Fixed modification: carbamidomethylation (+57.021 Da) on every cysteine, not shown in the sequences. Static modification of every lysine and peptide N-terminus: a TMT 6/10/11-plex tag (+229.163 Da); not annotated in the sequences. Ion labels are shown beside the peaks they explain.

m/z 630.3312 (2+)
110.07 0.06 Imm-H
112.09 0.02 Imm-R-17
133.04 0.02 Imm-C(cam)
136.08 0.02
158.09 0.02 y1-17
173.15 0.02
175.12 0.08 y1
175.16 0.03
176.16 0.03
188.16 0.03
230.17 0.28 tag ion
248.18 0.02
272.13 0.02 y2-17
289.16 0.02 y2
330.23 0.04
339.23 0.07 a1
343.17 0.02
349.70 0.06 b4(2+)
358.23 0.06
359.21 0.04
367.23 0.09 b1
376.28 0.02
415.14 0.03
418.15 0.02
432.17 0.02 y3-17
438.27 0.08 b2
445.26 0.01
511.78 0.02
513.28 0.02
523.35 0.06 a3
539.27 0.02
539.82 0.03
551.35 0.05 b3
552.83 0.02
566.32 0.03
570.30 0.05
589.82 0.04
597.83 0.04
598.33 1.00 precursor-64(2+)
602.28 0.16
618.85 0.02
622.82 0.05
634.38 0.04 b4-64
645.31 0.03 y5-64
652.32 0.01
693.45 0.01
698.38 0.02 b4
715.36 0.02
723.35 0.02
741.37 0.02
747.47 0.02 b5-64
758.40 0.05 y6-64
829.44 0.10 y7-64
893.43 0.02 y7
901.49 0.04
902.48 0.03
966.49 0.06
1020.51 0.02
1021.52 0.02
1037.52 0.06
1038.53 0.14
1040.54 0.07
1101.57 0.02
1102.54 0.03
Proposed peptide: HAIM[Oxidation]ICNR
P(correct): 0.99
Other possibilities: none
PTMs: oxidation on M4
Elemental formula: C49[13C]4H91N16[15N]O14S2
Calculated mass: 1258.6477 Da
Error: +0.1 ppm
Backbone bonds with an ion: 6 of 7
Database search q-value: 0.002

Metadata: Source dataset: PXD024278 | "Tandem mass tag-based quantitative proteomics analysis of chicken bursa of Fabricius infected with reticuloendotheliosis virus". The biological source of the sample is Gallus gallus. Experimental condition: strain: specific-pathogen-free chicken; material: bursa of Fabricius; fraction: 5. enzyme=trypsin. The instrument was Q Exactive Plus, and the fragmentation method was HCD.